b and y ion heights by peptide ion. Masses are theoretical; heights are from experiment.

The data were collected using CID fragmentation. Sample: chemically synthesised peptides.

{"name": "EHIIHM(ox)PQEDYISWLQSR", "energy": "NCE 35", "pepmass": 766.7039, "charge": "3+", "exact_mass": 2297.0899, "peak_list": [[252.150,7,"y4^2+"],[262.151,50,"y2"],[267.109,48,"b2"],[345.190,9,"y5^2+"],[380.193,70,"b3"],[388.706,53,"y6^2+"],[390.210,198,"y3"],[445.248,57,"y7^2+"],[493.277,85,"b4"],[501.745,112,"b8^2+"],[503.294,295,"y4"],[526.780,31,"y8^2+"],[566.266,133,"b9^2+"],[584.293,47,"y9^2+"],[623.780,254,"b10^2+"],[630.336,55,"b5"],[689.373,345,"y5"],[705.311,724,"b11^2+"],[712.844,45,"y11^2+"],[776.405,999,"y6"],[777.371,268,"b6"],[805.369,190,"b13^2+"],[834.888,124,"y13^2+"],[874.424,21,"b7"],[889.489,478,"y7"],[898.409,160,"b14^2+"],[903.417,76,"y14^2+"],[954.951,217,"b15^2+"],[959.959,72,"y15^2+"],[1002.483,34,"b8"],[1016.501,269,"y16^2+"],[1018.980,203,"b16^2+"],[1052.552,154,"y8"],[1062.496,90,"b17^2+"],[1131.525,13,"b9"],[1167.579,137,"y9"],[1246.552,25,"b10"],[1296.622,56,"y10"],[1409.615,15,"b11"],[1424.680,22,"y11"],[1521.733,9,"y12"],[1609.732,12,"b13"]]}

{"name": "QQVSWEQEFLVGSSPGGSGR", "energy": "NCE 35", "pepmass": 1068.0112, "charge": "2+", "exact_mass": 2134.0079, "peak_list": [[319.172,2,"y3"],[356.193,12,"b3"],[376.194,22,"y4"],[430.715,4,"y10^2+"],[433.215,7,"y5"],[443.225,9,"b4"],[530.268,226,"y6"],[617.300,190,"y7"],[625.312,1,"y13^2+"],[629.304,15,"b5"],[689.341,9,"y14^2+"],[704.332,105,"y8"],[758.347,37,"b6"],[761.354,999,"y9"],[846.902,16,"y16^2+"],[860.422,320,"y10"],[886.405,30,"b7"],[890.418,14,"y17^2+"],[973.506,194,"y11"],[1015.448,59,"b8"],[1120.575,145,"y12"],[1162.516,50,"b9"],[1249.617,100,"y13"],[1275.600,123,"b10"],[1374.669,318,"b11"],[1377.676,95,"y14"],[1431.690,44,"b12"],[1506.718,81,"y15"],[1518.722,74,"b13"],[1605.754,62,"b14"],[1692.798,34,"y16"],[1702.807,6,"b15"],[1759.829,15,"b16"],[1779.830,55,"y17"],[1816.850,6,"b17"],[1878.898,31,"y18"],[1903.882,10,"b18"],[1960.904,7,"b19"]]}

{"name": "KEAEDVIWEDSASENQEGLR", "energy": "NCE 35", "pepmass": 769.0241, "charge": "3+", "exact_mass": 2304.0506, "peak_list": [[258.145,19,"b2"],[287.129,3,"b5^2+"],[288.203,64,"y2"],[301.666,11,"y5^2+"],[329.182,21,"b3"],[345.224,320,"y3"],[358.688,39,"y6^2+"],[393.206,16,"b7^2+"],[423.209,24,"y7^2+"],[458.225,87,"b4"],[466.725,245,"y8^2+"],[474.267,456,"y4"],[486.245,54,"b8^2+"],[502.244,91,"y9^2+"],[545.760,69,"y10^2+"],[550.767,108,"b9^2+"],[573.251,56,"b5"],[602.326,252,"y5"],[603.273,131,"y11^2+"],[608.280,132,"b10^2+"],[651.796,358,"b11^2+"],[667.795,162,"y12^2+"],[672.320,279,"b6"],[687.315,410,"b12^2+"],[716.369,775,"y6"],[730.831,228,"b13^2+"],[760.834,470,"y13^2+"],[785.404,613,"b7"],[795.352,289,"b14^2+"],[817.376,138,"y14^2+"],[845.411,426,"y7"],[852.373,175,"b15^2+"],[866.910,14,"y15^2+"],[916.403,539,"b16^2+"],[924.424,65,"y16^2+"],[932.443,999,"y8"],[971.483,316,"b8"],[980.924,616,"b17^2+"],[1003.480,194,"y9"],[1009.435,73,"b18^2+"],[1024.464,33,"y18^2+"],[1065.977,855,"b19^2+"],[1088.985,105,"y19^2+"],[1090.512,92,"y10"],[1100.526,175,"b9"],[1205.539,105,"y11"],[1215.553,106,"b10"],[1302.585,68,"b11"],[1334.582,41,"y12"],[1373.622,122,"b12"],[1460.654,26,"b13"],[1520.661,8,"y13"],[1589.697,9,"b14"],[1703.740,2,"b15"]]}

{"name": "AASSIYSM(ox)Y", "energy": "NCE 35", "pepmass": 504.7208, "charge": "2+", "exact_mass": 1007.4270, "peak_list": [[182.081,399,"y1"],[230.114,23,"b3"],[317.146,23,"b4"],[329.117,86,"y2"],[416.149,999,"y3"],[430.230,481,"b5"],[579.212,995,"y4"],[593.293,596,"b6"],[680.325,57,"b7"],[692.296,164,"y5"],[779.328,52,"y6"],[827.360,361,"b8"],[866.360,71,"y7"],[937.397,2,"y8"]]}

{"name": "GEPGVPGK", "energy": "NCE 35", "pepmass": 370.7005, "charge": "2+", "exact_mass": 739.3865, "peak_list": [[147.113,2,"y1"],[187.071,203,"b2"],[204.134,1,"y2"],[229.142,1,"y5^2+"],[277.668,999,"y6^2+"],[284.124,5,"b3"],[301.187,37,"y3"],[341.146,3,"b4"],[342.190,12,"y7^2+"],[400.255,3,"y4"],[440.214,36,"b5"],[457.277,10,"y5"],[537.267,1,"b6"],[554.330,424,"y6"],[594.288,1,"b7"]]}